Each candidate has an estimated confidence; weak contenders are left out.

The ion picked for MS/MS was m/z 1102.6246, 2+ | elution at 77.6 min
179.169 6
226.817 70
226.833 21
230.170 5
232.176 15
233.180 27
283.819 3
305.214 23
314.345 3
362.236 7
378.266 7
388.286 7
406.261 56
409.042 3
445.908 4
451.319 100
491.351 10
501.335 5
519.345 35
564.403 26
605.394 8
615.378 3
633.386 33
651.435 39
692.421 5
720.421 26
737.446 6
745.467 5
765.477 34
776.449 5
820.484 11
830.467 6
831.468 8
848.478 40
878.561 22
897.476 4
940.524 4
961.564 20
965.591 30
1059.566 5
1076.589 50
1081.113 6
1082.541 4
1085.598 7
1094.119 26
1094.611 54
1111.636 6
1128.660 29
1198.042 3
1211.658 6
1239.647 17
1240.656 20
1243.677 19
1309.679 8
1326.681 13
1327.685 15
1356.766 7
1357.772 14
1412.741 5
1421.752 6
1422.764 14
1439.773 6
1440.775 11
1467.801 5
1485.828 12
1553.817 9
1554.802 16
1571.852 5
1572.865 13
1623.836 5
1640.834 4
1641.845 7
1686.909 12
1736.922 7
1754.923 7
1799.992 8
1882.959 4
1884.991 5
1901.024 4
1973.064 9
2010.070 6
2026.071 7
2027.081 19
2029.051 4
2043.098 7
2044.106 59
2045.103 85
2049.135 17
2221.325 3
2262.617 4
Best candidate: (tmtpro)-TINSQLDYSLNSLK(tmtpro) [very strong]
PTMs: a TMTpro tag on the N-terminus and a TMTpro tag on K14
Formula: C85[13C]14H164N20[15N]4O31
Share of listed intensity explained: 59%
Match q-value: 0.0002
Precursor neutral mass: 2203.235 Da
Stretches of unproven order: none
Peak identities: tag ion 305.21 | a1+ 378.27 | b1+ 406.26 | y1+ 451.32 | a2+ 491.35 | b2-H2O+ 501.34 | b2+ 519.35 | y2+ 564.40 | a3+ 605.39 | b3-H2O+ 615.38 | b3+ 633.39 | y3+ 651.44 | a4+ 692.42 | b4+ 720.42 | y4+ 765.48 | a5+ 820.48 | b5-H2O+ 830.47 | b5+ 848.48 | y5+ 878.56 | b6+ 961.56 | y6+ 965.59 | b7-NH3+ 1059.57 | b7+ 1076.59 | p-NH3++ 1094.12 | p-NH3++ 13C 1094.61 | y7-NH3+ 1111.64 | y7+ 1128.66 | a8+ 1211.66 | b8+ 1239.65 | b8+ 13C 1240.66 | y8+ 1243.68 | b9+ 1326.68 | b9+ 13C 1327.69 | y9+ 1356.77 | b10-H2O+ 1421.75 | b10+ 1439.77 | y10-NH3+ 1467.80 | b11+ 1553.82 | y11+ 1571.85 | b12+ 1640.83 | b12+ 13C 1641.85

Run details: Enzymatic digestion was performed using trypsin. These spectra were measured on Orbitrap Fusion Lumos.